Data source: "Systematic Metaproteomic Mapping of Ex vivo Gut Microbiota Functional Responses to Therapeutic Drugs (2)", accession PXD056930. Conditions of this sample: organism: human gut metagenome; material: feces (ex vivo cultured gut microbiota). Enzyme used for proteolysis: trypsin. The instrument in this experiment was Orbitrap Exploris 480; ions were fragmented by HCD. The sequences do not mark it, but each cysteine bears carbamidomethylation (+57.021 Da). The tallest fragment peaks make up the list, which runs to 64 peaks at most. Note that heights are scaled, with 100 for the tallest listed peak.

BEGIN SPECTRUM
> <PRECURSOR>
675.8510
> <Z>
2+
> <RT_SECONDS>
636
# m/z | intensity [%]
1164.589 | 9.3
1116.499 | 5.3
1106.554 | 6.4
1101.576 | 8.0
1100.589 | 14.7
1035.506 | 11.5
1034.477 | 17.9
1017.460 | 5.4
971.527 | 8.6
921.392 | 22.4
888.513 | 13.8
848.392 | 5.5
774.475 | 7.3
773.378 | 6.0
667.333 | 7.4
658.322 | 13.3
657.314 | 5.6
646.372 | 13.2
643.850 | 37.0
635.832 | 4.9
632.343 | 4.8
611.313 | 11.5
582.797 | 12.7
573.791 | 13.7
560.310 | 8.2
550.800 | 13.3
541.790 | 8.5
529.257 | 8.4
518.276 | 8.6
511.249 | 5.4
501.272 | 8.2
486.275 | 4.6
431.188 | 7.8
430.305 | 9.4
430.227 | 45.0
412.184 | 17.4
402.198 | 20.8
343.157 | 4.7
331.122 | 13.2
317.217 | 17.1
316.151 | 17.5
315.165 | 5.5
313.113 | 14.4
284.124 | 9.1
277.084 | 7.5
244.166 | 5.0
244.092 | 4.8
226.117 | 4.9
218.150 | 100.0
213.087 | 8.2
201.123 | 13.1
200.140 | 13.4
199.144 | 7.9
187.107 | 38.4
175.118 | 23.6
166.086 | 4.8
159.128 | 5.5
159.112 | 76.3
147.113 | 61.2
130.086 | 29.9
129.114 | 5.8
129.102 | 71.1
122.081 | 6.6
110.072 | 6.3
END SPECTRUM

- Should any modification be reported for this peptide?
  Yes. Modification list: oxidation on M4.

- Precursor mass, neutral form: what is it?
  (m/z − 1.00728) × 2 = 1349.687 Da.

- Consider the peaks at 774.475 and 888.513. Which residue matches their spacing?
  Gap 114.038: asparagine (N), residue mass 114.043.

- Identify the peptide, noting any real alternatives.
  * SVEM(ox)NKSEIVAK: 0.99

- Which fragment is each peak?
  y1-H2O = 129.102, y1-NH3 = 130.086, y1 = 147.113, a2 = 159.112, b2 = 187.107, y2-H2O = 200.140, y2-NH3 = 201.123, y2 = 218.150, int(EM(ox)) = 277.084, b3 = 316.151, y3 = 317.217, y4 = 430.305, y9-CH4SO++ = 486.275, y9++ = 518.276, y10-CH4SO++ = 550.800, y10-H2O++ = 573.791, y10++ = 582.797, parent-CH4SO++ = 643.850, y6 = 646.372, parent-NH3++ = 667.333, y7 = 774.475, y8 = 888.513, b8 = 921.392, b9-NH3 = 1017.460, b9 = 1034.477, y10-CH4SO = 1100.589, y10 = 1164.589

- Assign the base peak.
  The peak at m/z 218.150 comes from y2, that is, the last 2 residues (AK), charge 1+.

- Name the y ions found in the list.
  y1, y2, y3, y4, y6, y7, y8, y9 and y10.

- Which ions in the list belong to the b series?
  b2, b3, b8 and b9.

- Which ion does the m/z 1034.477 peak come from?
  m/z 1034.477 represents b9, namely the first 9 residues (SVEMNKSEI), charge 1+.